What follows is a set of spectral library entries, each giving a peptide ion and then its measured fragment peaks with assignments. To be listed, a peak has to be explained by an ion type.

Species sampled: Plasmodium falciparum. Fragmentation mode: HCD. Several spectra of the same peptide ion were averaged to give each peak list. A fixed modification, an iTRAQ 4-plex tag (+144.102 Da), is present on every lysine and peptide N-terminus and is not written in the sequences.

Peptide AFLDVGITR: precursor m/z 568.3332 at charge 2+
143.118 ... 55 [int(GI-CO)]
145.108 ... 461 [tag ion]
157.109 ... 26 [y1-H2O]
158.092 ... 110 [y1-NH3]
171.113 ... 34 [int(GI)]
175.119 ... 453 [y1]
187.144 ... 26 [int(IT-CO)]
188.151 ... 337 [a1]
197.129 ... 26 [int(IT-H2O)]
201.124 ... 39 [int(LD-CO)]
215.139 ... 44 [int(IT)]
216.146 ... 373 [b1]
229.119 ... 40 [int(LD)]
259.140 ... 232 [y2-NH3]
270.181 ... 29 [int(VGI)]
272.124 ... 74 [int(DVG)]
272.160 ... 45 [int(GIT)]
276.167 ... 75 [y2]
335.220 ... 60 [a2]
363.215 ... 207 [b2]
376.187 ... 62 [int(FLD)]
385.209 ... 56 [int(LDVG)]
429.246 ... 54 [y4-NH3]
446.273 ... 147 [y4]
448.305 ... 79 [a3]
476.300 ... 117 [b3]
527.331 ... 31 [y5-H2O]
528.317 ... 44 [y5-NH3]
545.341 ... 999 [y5]
559.332 ... 21 [precursor-H2O 2+]
591.327 ... 440 [b4]
643.341 ... 33 [y6-NH3]
660.369 ... 258 [y6]
690.397 ... 41 [b5]
747.417 ... 160 [b6]
773.453 ... 173 [y7]
920.521 ... 320 [y8]
Certainty: 99%